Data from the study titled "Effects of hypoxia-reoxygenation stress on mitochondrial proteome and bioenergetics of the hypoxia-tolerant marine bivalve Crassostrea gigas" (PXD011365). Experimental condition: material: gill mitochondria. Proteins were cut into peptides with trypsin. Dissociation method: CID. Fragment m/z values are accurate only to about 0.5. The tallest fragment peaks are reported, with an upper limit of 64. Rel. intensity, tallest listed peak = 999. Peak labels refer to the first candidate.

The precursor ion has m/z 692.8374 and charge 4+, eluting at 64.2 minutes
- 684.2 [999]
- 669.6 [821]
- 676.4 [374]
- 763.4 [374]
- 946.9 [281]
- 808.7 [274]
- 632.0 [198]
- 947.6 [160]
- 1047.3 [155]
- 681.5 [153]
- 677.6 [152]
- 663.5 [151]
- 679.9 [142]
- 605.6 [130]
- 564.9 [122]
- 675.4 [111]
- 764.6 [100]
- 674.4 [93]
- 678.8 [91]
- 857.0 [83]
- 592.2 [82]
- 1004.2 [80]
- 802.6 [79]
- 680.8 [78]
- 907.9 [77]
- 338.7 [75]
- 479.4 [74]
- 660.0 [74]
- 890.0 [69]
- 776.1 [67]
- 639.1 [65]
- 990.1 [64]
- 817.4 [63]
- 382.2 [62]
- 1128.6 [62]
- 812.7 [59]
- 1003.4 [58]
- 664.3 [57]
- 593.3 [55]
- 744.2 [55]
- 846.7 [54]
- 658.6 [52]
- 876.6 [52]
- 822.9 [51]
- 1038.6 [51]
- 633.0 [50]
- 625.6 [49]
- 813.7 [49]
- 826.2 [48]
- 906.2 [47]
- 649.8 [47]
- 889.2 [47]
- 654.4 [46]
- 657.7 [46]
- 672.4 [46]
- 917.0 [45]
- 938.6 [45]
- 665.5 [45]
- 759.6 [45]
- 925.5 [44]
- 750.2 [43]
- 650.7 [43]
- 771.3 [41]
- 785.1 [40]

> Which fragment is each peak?
632.0 [b_16^3]; 669.6 [b_17^3]; 674.4 [b_5]; 676.4 [y_5]; 744.2 [b_13^2]; 763.4 [y_6]; 764.6 [y_6 M+1]; 802.6 [b_6]; 808.7 [b_14^2]; 876.6 [y_7]; 890.0 [b_15^2]; 946.9 [b_16^2]; 1047.3 [b_18^2]

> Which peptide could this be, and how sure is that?
QFHNM[Oxidation]KPNAVGFVEYNLSPFEQR (prob. 0.98)

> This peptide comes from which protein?
Cytochrome b-c1 complex subunit 8 (CGI_10009262, K1P6H2), residues 21 to 43 (other genes whose proteins hold it: 2).

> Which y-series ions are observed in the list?
y5, y6 and y7.